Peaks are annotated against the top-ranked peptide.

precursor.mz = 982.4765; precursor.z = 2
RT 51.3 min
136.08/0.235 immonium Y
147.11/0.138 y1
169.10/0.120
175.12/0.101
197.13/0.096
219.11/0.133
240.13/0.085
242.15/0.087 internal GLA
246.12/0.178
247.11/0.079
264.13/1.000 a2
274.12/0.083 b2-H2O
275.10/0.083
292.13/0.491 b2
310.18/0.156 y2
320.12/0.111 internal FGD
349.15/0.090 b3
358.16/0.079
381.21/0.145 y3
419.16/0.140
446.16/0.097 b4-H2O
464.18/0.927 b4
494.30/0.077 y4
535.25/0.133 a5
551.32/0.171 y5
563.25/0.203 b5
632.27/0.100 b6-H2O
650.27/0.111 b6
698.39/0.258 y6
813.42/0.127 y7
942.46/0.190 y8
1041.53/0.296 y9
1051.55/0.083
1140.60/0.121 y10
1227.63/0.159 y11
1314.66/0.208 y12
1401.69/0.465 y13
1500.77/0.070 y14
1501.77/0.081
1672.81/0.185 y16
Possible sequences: {"[Carbamidomethyl]-SFGDVSSSVVEDFGLAYK": 0.55}

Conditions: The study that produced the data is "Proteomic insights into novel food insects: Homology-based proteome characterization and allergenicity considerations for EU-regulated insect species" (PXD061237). Sample details: material: dried whole insect powder. The digest was prepared with trypsin. The mass spectrometer used for acquisition was Q Exactive HF.